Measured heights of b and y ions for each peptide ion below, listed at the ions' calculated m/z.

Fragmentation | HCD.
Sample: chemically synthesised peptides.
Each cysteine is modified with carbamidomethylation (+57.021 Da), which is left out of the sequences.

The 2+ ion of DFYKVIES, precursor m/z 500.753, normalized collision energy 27
106.05	55	y1
263.10	35	b2
426.17	12	b3
447.24	7	y4
448.23	5	b7^2
554.26	14	b4
575.34	27	y5
653.33	55	b5
738.40	100	y6
766.41	48	b6
895.46	25	b7

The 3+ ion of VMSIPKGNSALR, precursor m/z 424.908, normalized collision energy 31
175.12	4	y1
231.12	7	b2
288.20	1	y2
359.24	1	y3
373.22	15	y7^2
421.75	100	y8^2
446.27	2	y4
478.29	3	y9^2
521.80	8	y10^2
560.32	3	y5
587.32	7	y11^2
617.34	43	y6
745.43	14	y7
842.48	51	y8

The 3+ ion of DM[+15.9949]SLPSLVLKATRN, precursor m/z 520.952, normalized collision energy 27
133.06	1	y1
263.07	19	b2
295.17	1	y5^2
350.10	9	b3
351.72	1	y6^2
390.21	1	y3
457.79	1	y8^2
461.25	5	y4
463.19	1	b4
501.31	3	y9^2
549.84	100	y10^2
589.34	5	y5
606.38	16	y11^2
649.89	63	y12^2
702.43	4	y6
801.49	2	y7
1098.66	2	y10

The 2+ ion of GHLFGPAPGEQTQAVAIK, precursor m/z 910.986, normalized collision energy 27
147.11	12	y1
195.09	62	b2
260.20	12	y2
308.17	100	b3
331.23	31	y3
430.30	6	y4
455.24	31	b4
501.34	12	y5
512.26	44	b5
680.35	44	b7
696.34	25	b14^2
745.87	12	b15^2
757.40	6	y15^2
781.39	25	b16^2
813.95	12	y16^2
1141.62	44	y11
1192.57	19	b12
1309.71	50	y13
1366.73	56	y14
1490.74	12	b15
1513.80	38	y15
1561.78	12	b16

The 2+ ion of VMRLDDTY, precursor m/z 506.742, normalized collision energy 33
182.08	75	y1
231.12	2	b2
283.13	9	y2
308.17	1	b5^2
365.68	3	b6^2
387.22	8	b3
416.21	3	b7^2
500.30	2	b4
615.33	19	b5
730.36	100	b6
782.37	10	y6
831.40	34	b7
913.41	11	y7

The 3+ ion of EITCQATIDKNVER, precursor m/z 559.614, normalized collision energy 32
175.12	15	y1
243.13	10	b2
304.16	7	y2
323.19	10	y5^2
380.70	8	y6^2
403.23	6	y3
437.24	11	y7^2
487.77	24	y8^2
517.27	24	y4
523.29	39	y9^2
587.31	39	y10^2
645.37	31	y5
667.33	66	y11^2
717.85	100	y12^2
760.39	43	y6
774.40	1	y13^2
873.48	22	y7
974.53	32	y8
1045.56	32	y9
1173.62	13	y10

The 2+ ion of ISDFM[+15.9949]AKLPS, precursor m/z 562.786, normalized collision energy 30
201.12	18	b2
203.10	100	y2
316.15	8	b3
316.19	6	y3
405.21	9	y7^2
444.28	6	y4
506.24	3	y9^2
515.32	9	y5
610.25	4	b5
662.35	9	y6
681.29	3	b6
809.39	36	b7
922.47	28	b8
924.45	7	y8
1011.48	15	y9

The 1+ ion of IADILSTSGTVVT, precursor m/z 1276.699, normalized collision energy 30
185.13	4	b2
219.13	3	y2
300.16	95	b3
413.24	100	b4
526.32	46	b5
613.36	21	b6
664.35	4	y7
714.40	10	b7
801.44	10	b8
858.46	4	b9
959.50	8	b10
1058.57	4	b11

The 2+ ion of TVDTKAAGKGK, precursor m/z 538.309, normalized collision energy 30
147.11	35	y1
201.12	73	b2
204.13	23	y2
316.15	28	b3
380.74	20	y8^2
417.20	8	b4
438.25	80	y9^2
460.29	17	y5
487.79	17	y10^2
531.32	54	y6
659.42	29	y7
760.47	32	y8
875.49	100	y9